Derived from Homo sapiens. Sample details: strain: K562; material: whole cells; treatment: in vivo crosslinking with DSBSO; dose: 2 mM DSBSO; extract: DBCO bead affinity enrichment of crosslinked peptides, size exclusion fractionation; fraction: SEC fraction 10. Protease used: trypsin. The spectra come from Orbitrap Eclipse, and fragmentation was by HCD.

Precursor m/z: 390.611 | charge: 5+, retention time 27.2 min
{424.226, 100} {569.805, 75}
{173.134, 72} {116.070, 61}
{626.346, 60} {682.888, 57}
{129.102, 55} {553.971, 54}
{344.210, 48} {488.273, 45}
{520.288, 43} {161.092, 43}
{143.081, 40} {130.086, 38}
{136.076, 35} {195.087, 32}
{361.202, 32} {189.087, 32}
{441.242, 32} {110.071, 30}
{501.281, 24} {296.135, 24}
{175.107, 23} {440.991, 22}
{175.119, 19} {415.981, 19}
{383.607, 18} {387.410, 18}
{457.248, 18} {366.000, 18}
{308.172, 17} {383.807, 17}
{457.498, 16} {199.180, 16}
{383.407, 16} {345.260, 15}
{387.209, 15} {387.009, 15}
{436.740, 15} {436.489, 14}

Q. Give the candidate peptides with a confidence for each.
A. STTTGHLIYKC(cam)GGIDK(me3)R
Reliability: 90%

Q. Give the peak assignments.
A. 175.119 = y(1), 345.260 = y(2), 173.134 = y(2)^2, 344.210 = y(6)^2, 424.226 = y(7)^2, 488.273 = y(8)^2, 569.805 = y(9)^2, 626.346 = y(10)^2, 682.888 = y(11)^2, 501.281 = y(12)^3, 520.288 = y(13)^3, 553.971 = y(14)^3, 189.087 = b(2), 161.092 = a(2), 387.009 = precursor-H2O^5, 387.209 = precursor-NH3^5, 195.087 = GH internal, 296.135 = TGH internal, 308.172 = GHL internal, 110.071 = immonium H, 136.076 = immonium Y, 387.410 = precursor-NH3^5 13C

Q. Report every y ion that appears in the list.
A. y1, y2, y6, y7, y8, y9, y10, y11, y12, y13 and y14.

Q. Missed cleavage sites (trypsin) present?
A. Yes: after K10 (1 in all).